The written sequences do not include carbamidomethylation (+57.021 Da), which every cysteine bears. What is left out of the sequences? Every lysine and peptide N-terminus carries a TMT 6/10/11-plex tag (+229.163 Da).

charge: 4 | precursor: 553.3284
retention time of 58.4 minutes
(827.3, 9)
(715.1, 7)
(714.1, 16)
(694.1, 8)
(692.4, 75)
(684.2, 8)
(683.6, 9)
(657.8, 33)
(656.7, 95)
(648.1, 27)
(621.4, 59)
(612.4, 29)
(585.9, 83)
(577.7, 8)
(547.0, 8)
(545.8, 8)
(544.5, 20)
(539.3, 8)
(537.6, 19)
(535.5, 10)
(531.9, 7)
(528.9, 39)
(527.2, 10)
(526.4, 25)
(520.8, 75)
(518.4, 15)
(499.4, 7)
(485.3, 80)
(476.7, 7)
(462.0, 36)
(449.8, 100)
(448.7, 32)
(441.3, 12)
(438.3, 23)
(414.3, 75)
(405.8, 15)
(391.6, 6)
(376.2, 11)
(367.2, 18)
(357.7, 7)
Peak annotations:
mz,ion
376.2,y1 +K
367.2,y2++ +K
448.7,y3++ +Y
585.9,y5++ +NC
621.4,y6++ +A
656.7,y7++ +A
438.3,y7+++
692.4,y8++ +A
462.0,y8+++
499.4,y9+++ +L
537.6,y10+++ +N
714.1,b5
827.3,b6 +L
449.8,b7++ +A
485.3,b8++ +A
520.8,b9++ +A
577.7,b10++ +N
528.9,b3 or y4++
715.1,b5 isotope
Proposed peptides:
1. SLVANLAAANCYKK - secure
Chemical formula: C90[13C]12H171N22[15N]3O26S
Calculated monoisotopic mass: 2209.2861 Da
Precursor error: -0.7 ppm
Explained intensity: 70%
Backbone bonds with an ion: 10 of 13
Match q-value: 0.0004
Organism: Mus musculus
Precursor neutral mass: 2209.284 Da

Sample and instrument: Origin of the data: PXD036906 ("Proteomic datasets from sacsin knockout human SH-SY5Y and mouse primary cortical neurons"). Source organism: Mus musculus. Digestion enzyme: trypsin. Acquired with CID fragmentation. Fragment masses are of low resolution, good to about 0.5 m/z.